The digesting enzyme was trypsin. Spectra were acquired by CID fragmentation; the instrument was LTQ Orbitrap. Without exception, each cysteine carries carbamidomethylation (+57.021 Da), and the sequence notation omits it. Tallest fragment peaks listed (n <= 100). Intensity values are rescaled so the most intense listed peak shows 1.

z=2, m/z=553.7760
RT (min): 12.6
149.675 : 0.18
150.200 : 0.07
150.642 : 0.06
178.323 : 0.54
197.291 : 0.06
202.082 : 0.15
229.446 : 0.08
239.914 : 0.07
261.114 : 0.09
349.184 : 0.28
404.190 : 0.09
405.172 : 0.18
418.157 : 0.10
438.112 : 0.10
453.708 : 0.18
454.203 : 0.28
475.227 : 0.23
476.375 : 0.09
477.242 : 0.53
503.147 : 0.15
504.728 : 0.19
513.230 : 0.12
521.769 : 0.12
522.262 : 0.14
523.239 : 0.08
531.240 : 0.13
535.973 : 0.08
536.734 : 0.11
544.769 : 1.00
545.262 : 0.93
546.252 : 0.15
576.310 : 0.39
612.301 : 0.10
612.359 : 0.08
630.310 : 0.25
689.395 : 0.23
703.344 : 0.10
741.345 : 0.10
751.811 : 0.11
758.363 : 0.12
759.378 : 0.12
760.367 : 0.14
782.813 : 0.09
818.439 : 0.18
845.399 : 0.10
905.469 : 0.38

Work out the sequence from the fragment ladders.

For the precursor at m/z 553.7760 in charge state 2+, the neutral mass is 1105.537 Da.

Take water plus a proton (19.018) as the start and read the y series from the C-terminus:
y 349.184: +330.166 = a stretch that the mass alone does not identify
y 477.242: +128.058 = Q
y 576.310: +99.068 = V
y 689.395: +113.085 = L/I
y 818.439: +129.044 = E
y 905.469: +87.030 = S
Last y ion to whole peptide (MH+): 201.08 = a gap that could be N + S

b ladder as read from the N-terminus, with a proton (1.007) as the base:
b2 202.082: +201.075 = a gap that could be N + S
b4 418.157: +216.075 = a gap that could be D + T, or E + S
b5 531.240: +113.083 = L/I
b6 630.310: +99.070 = V
b7 758.363: +128.053 = Q
b8 845.399: +87.036 = S
Mass difference, last b ion to MH+ minus H2O: 243.14 = a gap that could be D + K, or R + S

That gives (201.075 Da)SELVQS(243.14 Da); these steps do not settle the rest. Leu and Ile weigh the same, so both are written L.

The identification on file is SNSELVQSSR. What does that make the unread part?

SN weighs 201.075, for the gap of 201.075.
SR weighs 243.133, for the gap of 243.14.
Total: 1105.536 Da calculated, 1105.537 Da from the precursor.

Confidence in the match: very high
Fragment annotation:
202.082  b2
349.184  y3
418.157  b4
477.242  y4
513.230  b5-H2O
531.240  b5
544.769  precursor-H2O++
545.262  precursor-NH3++
576.310  y5
612.301  b6-H2O
630.310  b6
689.395  y6
741.345  b7-NH3
758.363  b7
818.439  y7
845.399  b8
905.469  y8